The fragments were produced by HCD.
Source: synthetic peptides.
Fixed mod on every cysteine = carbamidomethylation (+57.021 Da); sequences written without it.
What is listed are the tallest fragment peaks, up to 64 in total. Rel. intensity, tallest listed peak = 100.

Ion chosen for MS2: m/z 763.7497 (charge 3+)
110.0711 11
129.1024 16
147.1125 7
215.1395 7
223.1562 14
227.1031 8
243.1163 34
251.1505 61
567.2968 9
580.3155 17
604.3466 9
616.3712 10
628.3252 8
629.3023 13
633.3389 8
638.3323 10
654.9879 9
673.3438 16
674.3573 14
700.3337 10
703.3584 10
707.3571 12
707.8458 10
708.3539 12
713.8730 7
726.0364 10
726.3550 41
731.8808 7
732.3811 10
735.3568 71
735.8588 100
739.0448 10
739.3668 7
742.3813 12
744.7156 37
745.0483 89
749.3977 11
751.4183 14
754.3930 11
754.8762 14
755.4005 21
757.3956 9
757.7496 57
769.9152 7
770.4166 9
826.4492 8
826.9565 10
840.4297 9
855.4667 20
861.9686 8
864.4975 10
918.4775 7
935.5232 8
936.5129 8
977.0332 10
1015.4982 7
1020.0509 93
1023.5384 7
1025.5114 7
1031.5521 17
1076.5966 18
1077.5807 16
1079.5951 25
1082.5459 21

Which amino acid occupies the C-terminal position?
Lysine, written K.

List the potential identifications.
HLSLEPYLEKGSALLAFCLK (confidence 0.99)

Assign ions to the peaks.
- y1, 147.11
- y4, 567.30
- y5, 638.33
- y6, 751.42
- y7, 864.50
- y8, 935.52
- y10, 1079.60
- y11(2+), 604.35
- y15(2+), 855.47
- y18(2+), 1020.05
- y19(2+), 1076.60
- b2, 251.15
- b5, 580.32
- b7, 840.43
- b9, 1082.55
- b14(2+), 769.92
- b15(2+), 826.45
- b16(2+), 861.97
- y1-H2O, 129.10
- a2, 223.16
- parent-H2O(3+), 757.75
- Imm-H, 110.07
- b14(2+) 13C, 770.42
- b15(2+) 13C, 826.96

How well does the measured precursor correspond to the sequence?
Taking 763.7486 as the calculated m/z, the error equals +1.5 ppm.

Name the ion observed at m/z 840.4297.
The ion b7 gives the peak at m/z 840.4297; it corresponds to the first 7 residues (HLSLEPY), charge 1+.

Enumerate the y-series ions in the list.
y1, y4, y5, y6, y7, y8, y10, y11, y15, y18 and y19.